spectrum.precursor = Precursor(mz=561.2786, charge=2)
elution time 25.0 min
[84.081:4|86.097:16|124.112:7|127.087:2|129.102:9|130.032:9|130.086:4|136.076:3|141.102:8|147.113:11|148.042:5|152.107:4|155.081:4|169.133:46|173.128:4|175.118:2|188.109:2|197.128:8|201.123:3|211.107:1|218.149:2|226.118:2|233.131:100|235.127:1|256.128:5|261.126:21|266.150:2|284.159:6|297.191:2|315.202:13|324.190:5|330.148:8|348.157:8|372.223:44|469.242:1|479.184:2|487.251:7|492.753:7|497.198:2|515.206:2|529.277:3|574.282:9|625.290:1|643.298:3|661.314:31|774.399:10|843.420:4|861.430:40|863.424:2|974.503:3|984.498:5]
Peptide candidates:
#1 M[Oxidation]ISISSDGPAK, probability 0.99
Matched intensity: 75%; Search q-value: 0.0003; From protein: AMP deaminase (AMD1, P15274); Location: 306-316; Organism: Saccharomyces cerevisiae; Neutral mass: 1120.543 Da; Order not shown by the fragments: M1-I2
Peak identities: y1 +K = 147.113, y2 +A = 218.149, y3 +P = 315.202, y4 +G = 372.223, y5 +D = 487.251, y6 +S = 574.282, y7 +S = 661.314, y8 +I = 774.399, y9 +S = 861.430, b2 +M[Oxidation]I = 261.126, b3 +S = 348.157, y1-H2O = 129.102, y1-NH3 = 130.086, y2-NH3 = 201.123, y3-H2O = 297.191, y5-H2O = 469.242, y7-H2O = 643.298, y9-H2O = 843.420, b2-CH4SO = 197.128, b3-CH4SO = 284.159, b3-H2O = 330.148, a2 = 233.131, parent-CH4SO++ = 529.277, internal-GP-CO = 127.087, internal-GP = 155.081, internal-GPA = 226.118, imm(K-NH3) = 84.081, imm(L/I) = 86.097

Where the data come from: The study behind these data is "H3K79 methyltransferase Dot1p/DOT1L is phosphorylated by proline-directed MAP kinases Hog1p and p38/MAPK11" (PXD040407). The sample comes from Saccharomyces cerevisiae. Peptides analysed by nano-LC-MS/MS with HCD on an Orbitrap (Q Exactive). Recorded for this sample: material: purified Dot1p protein (gel band). Digestion enzyme: trypsin. Mass spectrometer used: Q Exactive HF.